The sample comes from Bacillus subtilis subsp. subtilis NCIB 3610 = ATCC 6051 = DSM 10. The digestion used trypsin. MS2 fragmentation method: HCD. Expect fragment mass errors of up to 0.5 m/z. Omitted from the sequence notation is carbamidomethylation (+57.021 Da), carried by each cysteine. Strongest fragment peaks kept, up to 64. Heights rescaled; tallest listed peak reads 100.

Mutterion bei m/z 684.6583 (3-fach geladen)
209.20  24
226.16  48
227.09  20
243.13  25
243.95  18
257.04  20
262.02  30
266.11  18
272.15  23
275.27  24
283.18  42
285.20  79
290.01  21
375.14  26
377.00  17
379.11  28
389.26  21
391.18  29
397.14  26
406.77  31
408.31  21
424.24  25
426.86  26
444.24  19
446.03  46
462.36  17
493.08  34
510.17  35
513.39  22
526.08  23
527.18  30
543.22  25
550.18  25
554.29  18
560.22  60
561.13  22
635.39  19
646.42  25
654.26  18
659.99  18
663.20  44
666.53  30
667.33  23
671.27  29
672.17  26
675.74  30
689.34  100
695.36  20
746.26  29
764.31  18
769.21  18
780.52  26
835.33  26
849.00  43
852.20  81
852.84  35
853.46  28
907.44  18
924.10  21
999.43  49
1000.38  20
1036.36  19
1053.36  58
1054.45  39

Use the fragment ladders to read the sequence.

Precursor record: m/z 684.6583 | charge 3+ | neutral mass 2050.953 Da.

y series, read from the C-terminus, beginning at water plus a proton (19.018):
y2 275.27: +256.25 = a gap consistent with K/Q + K/Q
y3 389.26: +113.99 = N
y4 446.03: +56.77 = G
y5 560.22: +114.19 = N
y6 689.34: +129.12 = E
y7 852.20: +162.86 = Y
y8 999.43: +147.23 = F
From: last y ion; to: whole peptide (MH+); difference: 1052.53 = a gap, not read here

b ions read from the N-terminal end; the starting point is a proton (1.007):
b 285.20: +284.19 = possibly F + H, or H + M(+15.99), or K/Q + R (order not shown)
b 493.08: +207.88 = possibly A + H (order not shown)
b 550.18: +57.10 = G
b 663.20: +113.02 = L/I
b 764.31: +101.11 = T
b 1053.36: +289.05 = possibly C(+57.02) + E (order not shown)

Sequence with mass gaps: {284.19}{207.88}GLT{289.05}FYENGN{256.25}. L = Leu or Ile.

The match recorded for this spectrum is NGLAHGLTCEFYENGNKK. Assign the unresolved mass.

284.19: NGL, 284.148 by calculation
207.88: AH, 208.096 by calculation
289.05: C(+57.02)E, 289.073 by calculation
256.25: KK, 256.190 by calculation
Total: 2050.953 Da calculated, 2050.953 Da from the precursor.

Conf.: 99%
Peak assignments:
257.04	a3 or y2-H2O
275.27	y2
285.20	b3
377.00	y9^3+
389.26	y3
426.86	y7^2+
446.03	y4
493.08	b5
527.18	b10^2+
543.22	y5-NH3
550.18	b6
560.22	y5
561.13	y5 isotope
663.20	b7
671.27	y6-H2O
689.34	y6
695.36	y11^2+
746.26	b8-H2O
764.31	b8
780.52	y13^2+
835.33	y7-NH3
849.00	y14^2+
852.20	y7
999.43	y8
1000.38	y8 isotope
1053.36	b10
1054.45	b10 isotope